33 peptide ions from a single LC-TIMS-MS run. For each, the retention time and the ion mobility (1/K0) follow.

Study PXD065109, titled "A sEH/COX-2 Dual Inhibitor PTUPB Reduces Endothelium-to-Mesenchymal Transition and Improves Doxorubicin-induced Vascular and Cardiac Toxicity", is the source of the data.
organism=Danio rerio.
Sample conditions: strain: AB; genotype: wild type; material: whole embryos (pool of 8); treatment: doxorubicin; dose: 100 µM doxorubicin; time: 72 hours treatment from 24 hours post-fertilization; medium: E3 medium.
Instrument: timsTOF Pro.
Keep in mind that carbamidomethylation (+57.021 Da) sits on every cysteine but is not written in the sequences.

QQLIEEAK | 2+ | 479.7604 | 24.5 min | 0.816
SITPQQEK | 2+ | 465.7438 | 18.4 min | 0.774
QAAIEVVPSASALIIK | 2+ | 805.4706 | 67.5 min | 1.014
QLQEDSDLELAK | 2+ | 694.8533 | 58.4 min | 0.996
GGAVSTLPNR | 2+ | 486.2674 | 23.7 min | 0.763
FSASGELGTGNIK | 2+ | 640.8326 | 59.5 min | 0.911
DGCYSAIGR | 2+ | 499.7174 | 24.0 min | 0.798
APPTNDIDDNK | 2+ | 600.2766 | 21.0 min | 0.866
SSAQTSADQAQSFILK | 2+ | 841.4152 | 64.8 min | 1.049
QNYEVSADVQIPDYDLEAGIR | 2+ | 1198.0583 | 66.8 min | 1.230
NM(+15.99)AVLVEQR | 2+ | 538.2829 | 25.4 min | 0.835
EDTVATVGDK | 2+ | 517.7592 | 21.3 min | 0.817
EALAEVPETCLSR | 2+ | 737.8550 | 60.0 min | 0.973
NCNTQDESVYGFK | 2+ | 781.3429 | 58.0 min | 0.994
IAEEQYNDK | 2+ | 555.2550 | 19.8 min | 0.833
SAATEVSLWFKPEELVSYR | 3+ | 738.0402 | 68.7 min | 0.872
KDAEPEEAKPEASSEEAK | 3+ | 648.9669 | 19.1 min | 0.876
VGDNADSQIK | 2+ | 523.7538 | 19.5 min | 0.809
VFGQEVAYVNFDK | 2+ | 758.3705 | 67.2 min | 1.005
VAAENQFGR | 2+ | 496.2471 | 22.6 min | 0.781
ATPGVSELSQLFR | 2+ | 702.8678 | 67.7 min | 0.951
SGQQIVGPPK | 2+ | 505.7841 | 24.6 min | 0.803
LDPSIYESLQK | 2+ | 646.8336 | 65.0 min | 0.911
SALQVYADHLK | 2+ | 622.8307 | 68.0 min | 0.921
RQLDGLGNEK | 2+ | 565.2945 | 21.9 min | 0.862
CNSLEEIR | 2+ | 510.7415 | 27.2 min | 0.823
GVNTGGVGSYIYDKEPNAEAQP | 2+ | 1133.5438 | 59.3 min | 1.176
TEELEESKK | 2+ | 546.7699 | 16.2 min | 0.829
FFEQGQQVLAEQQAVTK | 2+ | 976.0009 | 63.4 min | 1.123
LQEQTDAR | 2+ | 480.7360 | 16.4 min | 0.802
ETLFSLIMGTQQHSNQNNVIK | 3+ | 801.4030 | 69.3 min | 0.905
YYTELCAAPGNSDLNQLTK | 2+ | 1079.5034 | 63.3 min | 1.171
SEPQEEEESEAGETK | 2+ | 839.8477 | 20.0 min | 1.016